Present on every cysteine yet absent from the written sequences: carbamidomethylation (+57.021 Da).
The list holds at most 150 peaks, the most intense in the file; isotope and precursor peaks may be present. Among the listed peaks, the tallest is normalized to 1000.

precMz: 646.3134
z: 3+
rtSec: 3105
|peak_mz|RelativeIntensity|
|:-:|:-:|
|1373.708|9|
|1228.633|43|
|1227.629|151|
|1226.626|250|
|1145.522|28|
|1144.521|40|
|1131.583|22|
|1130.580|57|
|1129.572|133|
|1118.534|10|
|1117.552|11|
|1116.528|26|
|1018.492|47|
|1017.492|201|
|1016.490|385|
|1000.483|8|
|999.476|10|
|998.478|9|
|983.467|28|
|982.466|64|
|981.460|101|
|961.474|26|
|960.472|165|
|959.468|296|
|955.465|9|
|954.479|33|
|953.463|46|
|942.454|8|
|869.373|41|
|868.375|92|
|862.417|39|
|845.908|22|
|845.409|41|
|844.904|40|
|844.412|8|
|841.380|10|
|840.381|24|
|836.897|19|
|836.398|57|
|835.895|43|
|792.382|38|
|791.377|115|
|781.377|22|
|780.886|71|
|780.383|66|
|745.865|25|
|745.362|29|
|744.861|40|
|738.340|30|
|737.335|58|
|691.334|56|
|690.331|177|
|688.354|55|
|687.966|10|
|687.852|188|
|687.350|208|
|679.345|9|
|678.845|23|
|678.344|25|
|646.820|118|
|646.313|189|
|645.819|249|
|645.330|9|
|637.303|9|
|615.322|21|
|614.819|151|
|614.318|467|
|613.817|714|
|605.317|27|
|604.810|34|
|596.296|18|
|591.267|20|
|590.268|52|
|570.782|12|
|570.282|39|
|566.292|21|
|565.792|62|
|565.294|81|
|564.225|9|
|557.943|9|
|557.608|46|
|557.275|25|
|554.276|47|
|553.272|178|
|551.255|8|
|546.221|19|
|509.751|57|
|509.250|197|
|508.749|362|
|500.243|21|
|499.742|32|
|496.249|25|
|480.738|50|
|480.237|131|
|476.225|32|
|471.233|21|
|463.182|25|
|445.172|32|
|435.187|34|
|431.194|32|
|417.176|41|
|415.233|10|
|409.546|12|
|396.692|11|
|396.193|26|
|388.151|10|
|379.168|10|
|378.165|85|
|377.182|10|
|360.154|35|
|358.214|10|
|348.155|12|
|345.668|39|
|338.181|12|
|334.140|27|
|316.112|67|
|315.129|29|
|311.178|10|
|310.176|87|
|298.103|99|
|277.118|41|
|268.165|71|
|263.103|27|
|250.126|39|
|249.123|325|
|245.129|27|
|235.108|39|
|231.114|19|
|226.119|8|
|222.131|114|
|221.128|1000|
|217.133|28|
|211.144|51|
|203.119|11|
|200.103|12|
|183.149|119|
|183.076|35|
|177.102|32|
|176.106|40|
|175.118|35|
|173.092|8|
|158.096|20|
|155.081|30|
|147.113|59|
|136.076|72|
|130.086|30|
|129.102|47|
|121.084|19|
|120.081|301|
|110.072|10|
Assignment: TFQ[Deamidated]ADFPLGPATHGGTYR (confidence 99%)
Mods: deamidation on Q3
Formula: C88H125N23O27
Monoisotopic mass: 1935.9115 Da
Intensity explained: 82%
Cleavages seen: 15 of 17
Precursor neutral mass: 1935.918 Da
Assignments: 221.13 a_2, 613.82 y_12^2, 614.32 y_12^2 isotope, 1016.49 y_10, 508.75 y_10^2, 249.12 b_2, 120.08 immonium F, 959.47 y_9, 1226.63 y_12, 687.35 y_13^2, 1017.49 y_10 isotope, 509.25 y_10^2 isotope, 646.31 parent^3, 687.85 y_13^2 isotope, 553.27 y_5, 690.33 y_6, 960.47 y_9 isotope, 614.82 y_12^2 2nd isotope, 1227.63 y_12 isotope, 1129.57 y_11, 480.24 y_9^2, 183.15 internal-PL-CO, 791.38 y_7, 222.13 a_2 isotope, 378.17 b_3, 565.29 y_11^2, 136.08 immonium Y, 268.17 internal-PLG, 780.89 y_15^2 isotope, 316.11 internal-Q[Deamidated]AD, 780.38 y_15^2, 565.79 y_11^2 isotope, 836.40 y_16-NH3^2, 1130.58 y_11 isotope, 509.75 y_10^2 2nd isotope, 691.33 y_6 isotope, 688.35 y_13^2 2nd isotope, 211.14 internal-PL, 480.74 y_9^2 isotope, 1018.49 y_10 2nd isotope, 554.28 y_5 isotope, 835.90 y_16-H2O^2, 1228.63 y_12 2nd isotope, 277.12 internal-FQ[Deamidated], 845.41 y_16^2 isotope, 844.90 y_16^2, 744.86 y_14^2, 235.11 internal-DF-CO, 862.42 y_8, 250.13 b_2 isotope, 345.67 y_6^2, 792.38 y_7 isotope, 175.12 y_1, 360.15 b_3-H2O, 604.81 y_12-H2O^2, 499.74 y_10-H2O^2, 431.19 b_4-H2O, 155.08 internal-GP, 745.36 y_14^2 isotope, 217.13 internal-FP-CO, 605.32 y_12-H2O^2 isotope, 263.10 internal-DF, 334.14 internal-ADF, 245.13 internal-FP, 961.47 y_9 2nd isotope, 396.19 y_7^2, 496.25 y_4, 745.87 y_14^2 2nd isotope, 678.34 y_13-H2O^2, 463.18 internal-FQ[Deamidated]AD, 678.85 y_13-H2O^2 isotope, 845.91 y_16^2 2nd isotope, 1131.58 y_11 2nd isotope, 471.23 y_9-H2O^2, 615.32 y_12^2 3rd isotope, 566.29 y_11^2 2nd isotope, 500.24 y_10-H2O^2 isotope, 121.08 immonium F isotope, 546.22 b_5-H2O, 231.11 b_2-H2O, 836.90 y_16-NH3^2 isotope, 348.16 internal-FQ[Deamidated]A, 338.18 y_2, 396.69 y_7^2 isotope, 379.17 b_3 isotope, 999.48 y_10-H2O isotope, 110.07 immonium H, 358.21 internal-FPL, 415.23 internal-FPLG, 679.35 y_13-H2O^2 2nd isotope, 564.23 b_5, 998.48 y_10-H2O, 226.12 internal-GPA, 844.41 y_8-H2O, 1000.48 y_10-H2O 2nd isotope, 173.09 internal-AT

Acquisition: Species of origin: Homo sapiens. The proteins underwent trypsin digestion. The technique used to fragment the peptides was HCD.